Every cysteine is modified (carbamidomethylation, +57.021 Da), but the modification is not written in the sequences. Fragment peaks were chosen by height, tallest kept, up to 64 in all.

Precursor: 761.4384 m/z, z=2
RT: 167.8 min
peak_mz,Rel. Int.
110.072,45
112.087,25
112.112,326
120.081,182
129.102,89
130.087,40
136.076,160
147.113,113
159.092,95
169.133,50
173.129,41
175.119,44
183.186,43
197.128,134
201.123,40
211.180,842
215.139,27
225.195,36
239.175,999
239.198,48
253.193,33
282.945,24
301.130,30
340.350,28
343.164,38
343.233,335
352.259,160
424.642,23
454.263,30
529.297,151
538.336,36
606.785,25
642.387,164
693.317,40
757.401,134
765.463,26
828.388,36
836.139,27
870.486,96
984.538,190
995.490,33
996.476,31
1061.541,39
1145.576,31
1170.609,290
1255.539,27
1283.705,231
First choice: [+26.0157]-VLIWNLDIGEPVK (0.80)
Interpreted peaks: {"b2": 239.175, "a2": 211.180, "y3": 343.233, "y10": 1170.609, "y11": 1283.705, "y9": 984.538, "y6": 642.387, "b3": 352.259, "y5": 529.297, "y7": 757.401, "int. PV": 197.128, "y1": 147.113, "y8": 870.486, "Imm-W": 159.092, "y1-H2O": 129.102, "int. PV-CO": 169.133, "y1-NH3": 130.087, "b4": 538.336, "int. WN": 301.130, "y4-H2O": 454.263, "b6": 765.463}

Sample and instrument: This sample is of Mus musculus origin. Sample details: material: whole brain lysate immunoprecipitate; treatment: anti-Gαo IP, GDP; dose: 100 µM nucleotide; extract: gel plug in-gel tryptic digest. Proteolysis: trypsin. Instrument = Q Exactive Plus; fragmentation = HCD.